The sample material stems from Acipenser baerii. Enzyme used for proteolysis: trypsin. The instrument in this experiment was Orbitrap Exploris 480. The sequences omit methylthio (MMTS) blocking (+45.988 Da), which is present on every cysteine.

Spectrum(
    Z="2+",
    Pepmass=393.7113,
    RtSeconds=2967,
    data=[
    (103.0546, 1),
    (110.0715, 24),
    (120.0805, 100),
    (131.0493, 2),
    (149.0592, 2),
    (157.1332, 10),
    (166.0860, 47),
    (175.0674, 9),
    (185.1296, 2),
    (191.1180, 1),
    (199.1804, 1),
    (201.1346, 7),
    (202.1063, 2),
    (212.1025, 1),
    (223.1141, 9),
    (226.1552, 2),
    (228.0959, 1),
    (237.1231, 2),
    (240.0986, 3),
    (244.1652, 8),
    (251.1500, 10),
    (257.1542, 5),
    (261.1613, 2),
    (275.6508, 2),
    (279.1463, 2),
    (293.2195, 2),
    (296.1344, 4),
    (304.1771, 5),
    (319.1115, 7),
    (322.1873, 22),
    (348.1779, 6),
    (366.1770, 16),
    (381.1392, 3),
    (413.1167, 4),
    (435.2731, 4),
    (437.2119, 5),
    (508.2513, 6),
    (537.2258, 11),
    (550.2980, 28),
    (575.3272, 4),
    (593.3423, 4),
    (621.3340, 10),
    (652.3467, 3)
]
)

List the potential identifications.
AIHLDAF (confidence 0.95)

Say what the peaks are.
m/z 110.0715: immonium H
m/z 120.0805: immonium F
m/z 157.1332: a2
m/z 166.0860: y1
m/z 185.1296: b2
m/z 237.1231: y2
m/z 251.1500: internal IH
m/z 275.6508: b5 2+
m/z 304.1771: b3-H2O
m/z 322.1873: b3
m/z 366.1770: internal HLD
m/z 435.2731: b4
m/z 437.2119: internal HLDA
m/z 550.2980: b5
m/z 593.3423: a6
m/z 621.3340: b6

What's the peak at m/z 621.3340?
The identity of the m/z 621.3340 peak is b6: the first 6 residues (AIHLDA), charge 1+.

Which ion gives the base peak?
Identity of m/z 120.0805: immonium F - the immonium ion of phenylalanine.

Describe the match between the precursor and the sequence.
Calculated m/z 393.7109 implies an error of +1.1 ppm.